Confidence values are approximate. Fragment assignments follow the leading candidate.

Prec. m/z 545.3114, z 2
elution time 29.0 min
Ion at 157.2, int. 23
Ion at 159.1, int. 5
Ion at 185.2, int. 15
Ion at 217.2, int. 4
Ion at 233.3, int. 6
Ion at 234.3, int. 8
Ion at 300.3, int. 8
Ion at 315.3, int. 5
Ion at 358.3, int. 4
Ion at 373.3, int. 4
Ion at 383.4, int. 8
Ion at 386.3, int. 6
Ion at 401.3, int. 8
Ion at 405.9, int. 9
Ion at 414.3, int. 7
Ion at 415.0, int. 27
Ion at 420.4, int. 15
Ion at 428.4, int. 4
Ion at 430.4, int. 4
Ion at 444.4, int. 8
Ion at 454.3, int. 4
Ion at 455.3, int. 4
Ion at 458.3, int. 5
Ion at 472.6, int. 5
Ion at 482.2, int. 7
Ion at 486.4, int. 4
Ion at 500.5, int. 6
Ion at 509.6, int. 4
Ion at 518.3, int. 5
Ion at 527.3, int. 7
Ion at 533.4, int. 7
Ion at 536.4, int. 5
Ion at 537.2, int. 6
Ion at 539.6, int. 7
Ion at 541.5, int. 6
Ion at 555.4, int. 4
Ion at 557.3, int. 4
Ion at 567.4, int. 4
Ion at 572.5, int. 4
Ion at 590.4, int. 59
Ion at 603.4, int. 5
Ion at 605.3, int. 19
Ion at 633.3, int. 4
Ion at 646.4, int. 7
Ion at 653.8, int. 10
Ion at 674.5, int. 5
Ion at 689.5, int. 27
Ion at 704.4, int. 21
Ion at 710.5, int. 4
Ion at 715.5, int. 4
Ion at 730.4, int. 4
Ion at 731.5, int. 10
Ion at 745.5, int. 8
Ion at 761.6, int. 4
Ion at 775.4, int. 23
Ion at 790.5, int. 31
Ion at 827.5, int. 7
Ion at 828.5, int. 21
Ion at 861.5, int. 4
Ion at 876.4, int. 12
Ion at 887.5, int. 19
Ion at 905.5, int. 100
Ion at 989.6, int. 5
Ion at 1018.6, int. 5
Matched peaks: 157.2: a2+; 185.2: b2+; 217.2: y2-NH3+; 234.3: y2+; 300.3: b3+; 315.3: y3-H2O+; 373.3: a4+; 383.4: b4-H2O+; 401.3: b4+; 420.4: y4+; 482.2: b5-H2O+; 533.4: y5+; 536.4: p-H2O++; 557.3: b6+; 572.5: y6-H2O+; 590.4: y6+; 689.5: y7+; 790.5: y8+; 828.5: a9+; 887.5: y9-H2O+; 905.5: y9+; 1018.6: y10+
What it could be: {"ALDTVGISVSK": "99%"}
Elemental formula: C47H84N12O17
Precursor error: +0.5 ppm
Explained intensity: 56%

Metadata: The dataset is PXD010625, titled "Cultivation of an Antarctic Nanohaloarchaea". Conditions of this sample: run type: fraction series; organism: Candidatus Nanohaloarchaeum antarcticus with Halorubrum lacusprofundi (enrichment co-culture); material: cells (whole cell protein extract); extract: SDS-PAGE gel slice, in-gel trypsin digest; fraction: gel slice below 52 kDa. For digestion, trypsin was used. Instrument used: Orbitrap Fusion Lumos. Fragment m/z values are accurate only to about 0.5.